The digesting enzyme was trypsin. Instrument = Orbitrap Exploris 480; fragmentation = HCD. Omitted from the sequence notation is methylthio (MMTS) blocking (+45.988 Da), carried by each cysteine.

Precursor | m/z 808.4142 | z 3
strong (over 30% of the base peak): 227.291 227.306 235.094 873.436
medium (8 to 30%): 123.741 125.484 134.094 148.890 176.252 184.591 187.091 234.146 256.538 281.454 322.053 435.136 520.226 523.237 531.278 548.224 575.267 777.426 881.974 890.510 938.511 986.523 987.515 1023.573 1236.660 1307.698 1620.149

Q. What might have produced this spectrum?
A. {"ICDGILNVLEAHLIPSASPAESK": 0.99}

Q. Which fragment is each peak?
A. 234.146 -> y2 | 235.094 -> a2 | 322.053 -> int CDG | 435.136 -> b4 | 520.226 -> a5 | 531.278 -> y5 | 548.224 -> b5 | 873.436 -> y9 | 881.974 -> y17^2 | 938.511 -> y18^2 | 986.523 -> y10 | 987.515 -> b9 | 1023.573 -> y20^2 | 1236.660 -> y12 | 1307.698 -> y13

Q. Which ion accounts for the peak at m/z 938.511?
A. It is y18^2 at m/z 938.511: the last 18 residues (LNVLEAHLIPSASPAESK), charge 2+.

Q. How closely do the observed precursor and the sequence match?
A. Theoretical m/z = 808.4151, thus error = -1.2 ppm.